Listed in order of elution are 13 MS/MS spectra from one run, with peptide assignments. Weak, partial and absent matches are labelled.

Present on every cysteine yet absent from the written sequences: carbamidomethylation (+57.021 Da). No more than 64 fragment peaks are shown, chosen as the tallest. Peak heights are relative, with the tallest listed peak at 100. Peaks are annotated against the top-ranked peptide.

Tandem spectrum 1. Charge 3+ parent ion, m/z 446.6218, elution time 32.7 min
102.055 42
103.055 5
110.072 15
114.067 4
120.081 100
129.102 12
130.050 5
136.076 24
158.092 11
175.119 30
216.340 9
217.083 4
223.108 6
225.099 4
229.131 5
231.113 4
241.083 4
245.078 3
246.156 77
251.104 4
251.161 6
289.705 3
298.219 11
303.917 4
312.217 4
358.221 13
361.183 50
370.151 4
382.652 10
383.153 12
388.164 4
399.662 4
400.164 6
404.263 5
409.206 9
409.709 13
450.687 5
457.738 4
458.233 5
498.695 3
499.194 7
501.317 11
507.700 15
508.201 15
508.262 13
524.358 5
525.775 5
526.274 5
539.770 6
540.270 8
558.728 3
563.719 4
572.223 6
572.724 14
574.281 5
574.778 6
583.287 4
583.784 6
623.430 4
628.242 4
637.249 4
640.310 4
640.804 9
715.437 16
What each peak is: 158.092 y1-NH3 | 175.119 y1 | 312.217 b6^2+ | 358.221 y6^2+ | 524.358 b5 | 623.430 b6 | 715.437 y6
Peptide: IGKKPVAKMPLR
Est. probability: 70%
Observed mass: 1336.844 Da

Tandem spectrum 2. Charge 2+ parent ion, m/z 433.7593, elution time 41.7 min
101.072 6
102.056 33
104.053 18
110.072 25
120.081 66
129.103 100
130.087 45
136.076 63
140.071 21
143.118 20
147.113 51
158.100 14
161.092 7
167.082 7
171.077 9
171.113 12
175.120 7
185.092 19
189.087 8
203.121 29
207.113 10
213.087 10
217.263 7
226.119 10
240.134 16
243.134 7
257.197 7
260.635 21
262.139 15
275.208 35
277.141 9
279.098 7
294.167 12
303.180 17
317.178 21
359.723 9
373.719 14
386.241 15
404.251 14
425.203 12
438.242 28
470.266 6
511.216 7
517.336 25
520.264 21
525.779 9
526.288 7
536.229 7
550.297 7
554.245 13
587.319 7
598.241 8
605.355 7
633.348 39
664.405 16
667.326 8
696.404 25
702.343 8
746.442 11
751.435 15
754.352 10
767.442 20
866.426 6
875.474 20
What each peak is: 102.056 imm E | 110.072 imm H | 129.103 y1-H2O | 130.087 y1-NH3 | 143.118 a2 | 147.113 y1 | 171.113 b2 | 470.266 b5 | 696.404 y6 | 767.442 y7
Peptide: VAGLEHLK
Est. probability: 95%
Mods: none | Intensity explained: 29% | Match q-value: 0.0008 | From protein: Golgb1 protein (Golgb1, B2RWW2) | Observed mass: 865.504 Da | Residues the ladder does not order: G3-E5, H6-L7
Probable co-eluting peptide: HRPELIEYDK, 3+, precursor 433.89. Ions: 262.139 y2 | 294.167 b2 | 425.203 y3 | 520.264 b4 | 554.245 y4 | 633.348 b5 | 667.326 y5 | 875.474 b7

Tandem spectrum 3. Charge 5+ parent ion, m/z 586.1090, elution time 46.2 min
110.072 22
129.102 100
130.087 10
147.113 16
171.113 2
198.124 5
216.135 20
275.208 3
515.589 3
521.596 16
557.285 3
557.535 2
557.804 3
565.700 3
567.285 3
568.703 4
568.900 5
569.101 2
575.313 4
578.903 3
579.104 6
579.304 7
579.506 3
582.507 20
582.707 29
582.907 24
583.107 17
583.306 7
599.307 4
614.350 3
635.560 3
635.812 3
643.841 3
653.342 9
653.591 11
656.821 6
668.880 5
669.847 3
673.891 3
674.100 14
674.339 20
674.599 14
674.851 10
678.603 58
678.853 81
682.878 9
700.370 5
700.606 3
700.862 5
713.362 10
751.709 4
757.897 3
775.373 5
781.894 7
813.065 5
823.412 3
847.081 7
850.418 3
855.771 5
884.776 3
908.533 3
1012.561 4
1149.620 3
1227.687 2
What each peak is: 110.072 imm H | 129.102 y1-H2O | 130.087 y1-NH3 | 147.113 y1 | 198.124 b2-H2O | 216.135 b2 | 275.208 y2 | 521.596 y13^3+ | 557.804 b10^2+ | 567.285 y14^3+ | 568.703 y24^5+ | 568.900 y24^5+ isotope | 569.101 y24^5+ 2nd isotope | 582.507 prec-H2O^5+ | 582.707 prec-NH3^5+ | 582.907 prec-NH3^5+ isotope | 583.107 prec-NH3^5+ 2nd isotope | 583.306 prec-NH3^5+ 3rd isotope | 599.307 y10^2+ | 614.350 b11^2+ | 656.821 y11^2+ | 682.878 b12^2+ | 713.362 y12^2+ | 751.709 b19^3+ | 781.894 y13^2+ | 823.412 b21^3+ | 847.081 b22^3+ | 850.418 y14^2+ | 884.776 b23^3+ | 908.533 y8 | 1227.687 b11
Peptide: SKTSNRPLMVIHHLDECPHSQALKK
Est. probability: 99%
Mods: only the fixed ones | Intensity explained: 54% | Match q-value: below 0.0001 | From protein: Anterior gradient protein 2 homolog (Agr2, O88312) | Observed mass: 2925.509 Da | Residues the ladder does not order: T3-V10, E16-C17, P18-H19, S20-Q21

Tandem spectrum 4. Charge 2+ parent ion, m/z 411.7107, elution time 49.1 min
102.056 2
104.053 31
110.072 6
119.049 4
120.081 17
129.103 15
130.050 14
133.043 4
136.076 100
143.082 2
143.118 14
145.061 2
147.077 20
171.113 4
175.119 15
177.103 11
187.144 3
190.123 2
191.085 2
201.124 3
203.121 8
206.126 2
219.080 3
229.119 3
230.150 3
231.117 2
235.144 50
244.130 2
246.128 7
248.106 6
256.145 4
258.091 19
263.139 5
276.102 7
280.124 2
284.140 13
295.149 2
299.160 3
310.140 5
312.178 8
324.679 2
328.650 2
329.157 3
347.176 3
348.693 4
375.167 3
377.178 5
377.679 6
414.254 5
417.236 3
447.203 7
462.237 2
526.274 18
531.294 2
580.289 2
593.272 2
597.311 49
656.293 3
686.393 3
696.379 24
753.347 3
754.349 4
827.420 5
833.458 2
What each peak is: 102.056 imm E | 104.053 imm M | 175.119 y1 | 230.150 b2 | 462.237 b4 | 593.272 y5
Peptide: TKMTEGR
Est. probability: 80%
Observed mass: 821.407 Da
Probable co-eluting peptide: YVGSMVADVHR, 3+, precursor 411.87. Ions: 263.139 b2 | 312.178 y2 | 526.274 y4 | 597.311 y5 | 696.379 y6 | 827.420 y7

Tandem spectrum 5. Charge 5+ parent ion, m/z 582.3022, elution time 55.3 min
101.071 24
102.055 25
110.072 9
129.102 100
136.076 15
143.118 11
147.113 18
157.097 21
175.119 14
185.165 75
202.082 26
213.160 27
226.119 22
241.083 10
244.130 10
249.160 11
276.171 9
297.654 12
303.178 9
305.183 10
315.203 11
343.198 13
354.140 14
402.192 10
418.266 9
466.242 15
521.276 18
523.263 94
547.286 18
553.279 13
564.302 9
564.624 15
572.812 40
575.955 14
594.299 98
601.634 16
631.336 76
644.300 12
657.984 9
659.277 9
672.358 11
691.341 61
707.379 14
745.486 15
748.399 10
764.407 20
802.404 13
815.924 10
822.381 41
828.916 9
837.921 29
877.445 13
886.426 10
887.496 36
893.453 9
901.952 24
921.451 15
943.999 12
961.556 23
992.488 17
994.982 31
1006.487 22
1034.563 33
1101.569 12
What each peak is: 101.071 imm Q | 102.055 imm E | 110.072 imm H | 136.076 imm Y | 175.119 y1 | 185.165 a2 | 213.160 b2 | 297.654 y5^2+ | 303.178 y2 | 466.242 y3 | 523.263 y4 | 594.299 y5 | 672.358 b19^3+ | 707.379 y6 | 764.407 y7 | 893.453 y8 | 943.999 b18^2+
Peptide: VIPVHSSHSAPIRPSYSAQEGLAGYQR
Est. probability: 90%
Mods: none | Intensity explained: 33% | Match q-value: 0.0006 | From protein: Tensin-1 (Tns1, E9Q0S6) | Observed mass: 2906.475 Da | Residues the ladder does not order: V1-I2, P3-A18

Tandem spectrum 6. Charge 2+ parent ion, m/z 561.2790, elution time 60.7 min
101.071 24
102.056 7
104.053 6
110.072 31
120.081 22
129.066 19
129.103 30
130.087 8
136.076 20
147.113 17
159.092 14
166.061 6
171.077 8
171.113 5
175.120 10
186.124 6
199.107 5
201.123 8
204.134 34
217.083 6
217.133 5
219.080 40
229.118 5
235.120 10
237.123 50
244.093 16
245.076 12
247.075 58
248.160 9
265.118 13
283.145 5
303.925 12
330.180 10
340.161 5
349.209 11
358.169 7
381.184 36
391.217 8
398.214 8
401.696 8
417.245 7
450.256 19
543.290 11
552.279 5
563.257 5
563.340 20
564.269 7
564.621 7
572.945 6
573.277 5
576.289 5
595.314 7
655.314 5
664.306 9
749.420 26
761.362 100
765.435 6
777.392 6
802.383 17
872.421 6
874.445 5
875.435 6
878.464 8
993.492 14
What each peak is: 101.071 a2 | 102.056 imm E | 129.066 b2 | 129.103 y1-H2O | 130.087 y1-NH3 | 147.113 y1 | 159.092 imm W | 244.093 b3 | 248.160 y2 | 349.209 y3 | 450.256 y4 | 563.340 y5 | 749.420 y6 | 878.464 y7 | 993.492 y8
Peptide: GADEWLTTTK
Est. probability: 99%
Mods: none | Intensity explained: 26% | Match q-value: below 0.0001 | From protein: Rab15 effector protein (Rep15, Q9D7T1) | Observed mass: 1120.543 Da | Residues the ladder does not order: G1-A2

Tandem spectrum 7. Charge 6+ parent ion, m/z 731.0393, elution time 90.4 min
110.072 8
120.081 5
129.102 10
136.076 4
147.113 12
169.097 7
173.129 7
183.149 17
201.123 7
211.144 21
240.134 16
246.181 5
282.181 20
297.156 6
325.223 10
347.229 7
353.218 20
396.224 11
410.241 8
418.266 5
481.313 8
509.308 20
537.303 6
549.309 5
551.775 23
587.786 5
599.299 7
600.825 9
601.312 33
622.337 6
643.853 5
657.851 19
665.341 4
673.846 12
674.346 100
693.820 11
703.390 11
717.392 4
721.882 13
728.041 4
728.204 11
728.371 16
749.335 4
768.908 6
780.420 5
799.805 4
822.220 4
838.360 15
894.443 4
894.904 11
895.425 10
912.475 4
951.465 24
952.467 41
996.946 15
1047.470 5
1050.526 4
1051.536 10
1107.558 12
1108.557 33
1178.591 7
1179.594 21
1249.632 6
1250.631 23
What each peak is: 110.072 imm H | 120.081 imm F | 129.102 y1-H2O | 136.076 imm Y | 147.113 y1 | 599.299 b10^2+ | 728.041 prec-H2O^6+ | 728.204 prec-NH3^6+ | 728.371 prec-NH3^6+ isotope | 768.908 y14^2+ | 1179.594 b10-H2O
Peptide: QFLMSDKPLHLEASLDKEIYYHGEPISVNVHVTNNTNK
Est. probability: 60%
Observed mass: 4380.192 Da

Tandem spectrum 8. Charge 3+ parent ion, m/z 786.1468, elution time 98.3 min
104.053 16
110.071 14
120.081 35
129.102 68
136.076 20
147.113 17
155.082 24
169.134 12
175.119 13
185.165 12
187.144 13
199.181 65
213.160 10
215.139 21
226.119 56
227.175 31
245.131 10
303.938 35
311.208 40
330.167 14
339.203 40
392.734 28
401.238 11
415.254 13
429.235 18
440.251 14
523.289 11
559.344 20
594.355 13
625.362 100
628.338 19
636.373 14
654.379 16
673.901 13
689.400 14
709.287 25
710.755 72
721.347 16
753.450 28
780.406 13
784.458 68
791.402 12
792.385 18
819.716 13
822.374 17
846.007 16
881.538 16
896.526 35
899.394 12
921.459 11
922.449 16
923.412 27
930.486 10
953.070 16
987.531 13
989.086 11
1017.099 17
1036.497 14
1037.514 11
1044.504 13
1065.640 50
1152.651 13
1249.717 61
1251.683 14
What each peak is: 129.102 y1-H2O | 147.113 y1 | 199.181 a2 | 226.119 PGA internal | 227.175 b2 | 339.203 IPQ internal | 392.734 y7^2+ | 415.254 TTIV internal | 440.251 QPTI internal | 559.344 y5 | 625.362 y12^2+ | 689.400 y13^2+ | 710.755 y21^3+ | 784.458 y7 | 846.007 y16^2+ | 896.526 y17^2+ | 953.070 y18^2+ | 1017.099 y20^2+ | 1065.640 y21^2+ | 1152.651 y11 | 1249.717 y12
Peptide: LLPGAITTIVKPPSAIPQPTITK
Est. probability: 99%
Mods: none | Intensity explained: 53% | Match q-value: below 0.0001 | From protein: Hepatocyte nuclear factor 4-alpha (Hnf4a, P49698) | Observed mass: 2355.419 Da | Residues the ladder does not order: G4-A5, T8-V10, P13-I16, P17-Q18, P19-T22

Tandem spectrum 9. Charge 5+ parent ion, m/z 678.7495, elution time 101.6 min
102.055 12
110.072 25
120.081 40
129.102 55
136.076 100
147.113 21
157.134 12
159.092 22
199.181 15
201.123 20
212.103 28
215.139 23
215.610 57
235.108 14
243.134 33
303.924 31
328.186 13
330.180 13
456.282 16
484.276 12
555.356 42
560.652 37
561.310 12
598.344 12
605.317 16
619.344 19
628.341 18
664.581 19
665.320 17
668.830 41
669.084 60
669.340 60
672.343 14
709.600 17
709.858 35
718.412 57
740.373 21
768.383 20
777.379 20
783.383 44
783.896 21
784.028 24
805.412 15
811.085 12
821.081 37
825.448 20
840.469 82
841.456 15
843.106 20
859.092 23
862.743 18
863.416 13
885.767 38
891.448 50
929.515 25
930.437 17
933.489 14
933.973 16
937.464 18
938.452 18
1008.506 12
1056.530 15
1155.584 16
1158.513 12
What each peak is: 102.055 imm E | 110.072 imm H | 129.102 y1-H2O | 136.076 imm Y | 147.113 y1 | 159.092 imm W | 328.186 DIV internal | 456.282 b4 | 555.356 b5 | 718.412 b6 | 740.373 y12^2+ | 783.383 y19^3+ | 783.896 y13^2+ | 821.081 y20^3+ | 825.448 y6 | 859.092 y21^3+ | 891.448 y22^3+ | 929.515 b8 | 933.489 y15^2+ | 1155.584 b20-NH3^2+
Peptide: VKDIVYPNIEESHWLSSLESTHWLEHIK
Est. probability: 90%
Mods: none | Intensity explained: 37% | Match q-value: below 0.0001 | Observed mass: 3388.711 Da | Residues the ladder does not order: V1-I4, E10-H13, W14-L15, S17-H22, W23-I27

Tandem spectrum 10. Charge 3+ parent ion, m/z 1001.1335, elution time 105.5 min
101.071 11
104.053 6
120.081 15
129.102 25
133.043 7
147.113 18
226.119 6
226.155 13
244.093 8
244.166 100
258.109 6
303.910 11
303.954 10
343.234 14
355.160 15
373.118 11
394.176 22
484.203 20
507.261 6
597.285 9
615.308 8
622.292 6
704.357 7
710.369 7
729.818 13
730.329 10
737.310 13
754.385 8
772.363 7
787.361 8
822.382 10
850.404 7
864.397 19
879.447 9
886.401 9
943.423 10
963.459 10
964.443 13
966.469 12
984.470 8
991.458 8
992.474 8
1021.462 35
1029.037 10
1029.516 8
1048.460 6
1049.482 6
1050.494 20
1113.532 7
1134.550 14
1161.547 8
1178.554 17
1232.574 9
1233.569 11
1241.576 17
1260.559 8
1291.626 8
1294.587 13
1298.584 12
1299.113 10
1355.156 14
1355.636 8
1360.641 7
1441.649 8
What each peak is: 101.071 imm Q | 104.053 imm M | 120.081 imm F | 129.102 y1-H2O | 133.043 imm C(cam) | 147.113 y1 | 394.176 y3 | 507.261 y4 | 622.292 y5 | 737.310 y6 | 772.363 b14-NH3^2+ | 850.404 y7 | 964.443 y8 | 1021.462 y9 | 1134.550 y10 | 1294.587 y11 | 1441.649 y12
Peptide: TDTKPVQMMNLEATFCLGNIDDISCK
Est. probability: 90%
Mods: only the fixed ones | Intensity explained: 28% | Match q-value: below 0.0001 | From protein: Serpin B5 (Serpinb5, P70124) | Observed mass: 3000.379 Da | Residues the ladder does not order: T1-T14, S24-C25

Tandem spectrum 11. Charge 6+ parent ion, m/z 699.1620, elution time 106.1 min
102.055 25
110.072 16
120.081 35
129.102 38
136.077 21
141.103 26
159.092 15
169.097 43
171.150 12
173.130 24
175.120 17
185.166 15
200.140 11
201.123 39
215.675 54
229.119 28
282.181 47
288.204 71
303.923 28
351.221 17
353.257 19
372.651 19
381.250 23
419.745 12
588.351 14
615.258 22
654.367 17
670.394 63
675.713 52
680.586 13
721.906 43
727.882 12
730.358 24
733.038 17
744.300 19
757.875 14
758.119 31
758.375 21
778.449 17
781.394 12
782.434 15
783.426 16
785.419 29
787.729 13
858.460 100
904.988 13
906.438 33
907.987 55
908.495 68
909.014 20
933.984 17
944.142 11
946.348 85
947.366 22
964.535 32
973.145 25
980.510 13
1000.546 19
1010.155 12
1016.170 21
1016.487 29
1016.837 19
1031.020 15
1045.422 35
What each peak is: 102.055 imm E | 110.072 imm H | 120.081 imm F | 136.077 imm Y | 175.120 y1 | 200.140 y3-NH3^2+ | 288.204 y2 | 351.221 y6^2+ | 372.651 b6^2+ | 588.351 y5 | 615.258 b5 | 727.882 y12^2+ | 733.038 y19^3+ | 744.300 b6 | 906.438 y23^3+ | 944.142 y24^3+ | 946.348 b8 | 973.145 y25^3+ | 1016.170 y26^3+ | 1045.422 b9
Peptide: RDDNNESDVVESLDEIYHTGTFAQIHEMQDLGDKLR
Est. probability: 90%
Mods: none | Intensity explained: 30% | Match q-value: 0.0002 | From protein: Lon protease homolog, mitochondrial (Lonp1, Q8CGK3) | Observed mass: 4188.928 Da | Residues the ladder does not order: R1-N5, S7-D8, D14-Y17, H18-Q24, I25-D30, G32-K34
Probable co-eluting peptide: APLVCLPVFVSKDPGLDLR, 3+, precursor 699.39. Ions: 169.097 b2 | 282.181 b3 | 381.250 b4 | 654.367 b6 | 670.394 y6 | 785.419 y7 | 1000.546 y9

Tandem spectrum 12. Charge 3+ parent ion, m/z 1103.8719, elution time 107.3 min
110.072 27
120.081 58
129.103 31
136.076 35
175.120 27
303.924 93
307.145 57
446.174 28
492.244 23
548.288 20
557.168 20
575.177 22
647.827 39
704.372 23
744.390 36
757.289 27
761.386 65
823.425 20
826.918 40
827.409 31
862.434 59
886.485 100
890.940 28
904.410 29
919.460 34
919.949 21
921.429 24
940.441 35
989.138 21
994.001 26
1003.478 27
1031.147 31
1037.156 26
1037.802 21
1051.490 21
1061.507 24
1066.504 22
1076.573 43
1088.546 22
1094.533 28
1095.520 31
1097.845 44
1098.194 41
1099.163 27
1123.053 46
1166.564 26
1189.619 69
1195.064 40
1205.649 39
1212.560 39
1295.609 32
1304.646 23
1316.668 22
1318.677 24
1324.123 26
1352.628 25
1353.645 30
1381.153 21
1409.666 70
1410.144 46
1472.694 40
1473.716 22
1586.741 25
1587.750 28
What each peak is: 110.072 imm H | 129.103 y1-H2O | 307.145 y2 | 446.174 b4 | 492.244 y8-H2O^2+ | 548.288 y4 | 647.827 b11^2+ | 704.372 b12^2+ | 761.386 b13^2+ | 826.918 b14^2+ | 862.434 b15^2+ | 886.485 y7 | 890.940 b16^2+ | 919.460 b17^2+ | 1003.478 b19^2+ | 1088.546 y9 | 1097.845 prec-H2O^3+ | 1098.194 prec-NH3^3+ | 1212.560 b23^2+ | 1472.694 y13 | 1586.741 y15 | 1587.750 y15 isotope
Peptide: MAQDLKDIIEHLNMAGGPADTSDPLQQICK
Est. probability: 90%
Mods: only the fixed ones | Intensity explained: 38% | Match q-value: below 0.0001 | From protein: Nuclear pore glycoprotein p62 (Nup62, Q63850) | Observed mass: 3308.594 Da | Residues the ladder does not order: M1-D4, L5-H11, P18-A19, D20-T21, S22-D23, P24-Q26, Q27-I28, C29-K30

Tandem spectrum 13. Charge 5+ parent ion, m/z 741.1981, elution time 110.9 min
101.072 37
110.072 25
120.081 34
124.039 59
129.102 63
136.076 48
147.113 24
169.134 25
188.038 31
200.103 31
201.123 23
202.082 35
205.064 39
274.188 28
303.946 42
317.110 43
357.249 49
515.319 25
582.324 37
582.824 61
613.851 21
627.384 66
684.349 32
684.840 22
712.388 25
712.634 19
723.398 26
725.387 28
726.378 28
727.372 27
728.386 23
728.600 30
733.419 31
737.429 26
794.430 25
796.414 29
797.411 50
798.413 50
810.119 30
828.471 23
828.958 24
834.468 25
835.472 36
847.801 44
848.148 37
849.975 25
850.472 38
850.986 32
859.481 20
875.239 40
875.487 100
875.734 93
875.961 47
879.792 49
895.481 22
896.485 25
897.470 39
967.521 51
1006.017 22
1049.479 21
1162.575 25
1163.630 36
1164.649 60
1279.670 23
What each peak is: 101.072 imm Q | 110.072 imm H | 129.102 y1-H2O | 136.076 imm Y | 147.113 y1 | 205.064 b2 | 733.419 y7 | 737.429 y13^2+ | 834.468 y8 | 850.986 y15^2+
Peptide: GM[+15.9949]TSEERELLIGDKNALQNIILYHLTPGVYIGK
Est. probability: 60%
Runners-up: LSLQDAVNQGLIDQDMATRLKPAQKAFIGFEGVK (prob. 10%)
The fragments do not clearly separate these candidates.
Observed mass: 3700.954 Da

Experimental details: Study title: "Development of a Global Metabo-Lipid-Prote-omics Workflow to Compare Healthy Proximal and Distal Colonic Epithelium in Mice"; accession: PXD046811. The specimen is from Mus musculus. Sample conditions: genotype: wild type; health: healthy. Protein cleavage by trypsin. Note that the data were acquired on Q Exactive HF-X with HCD fragmentation.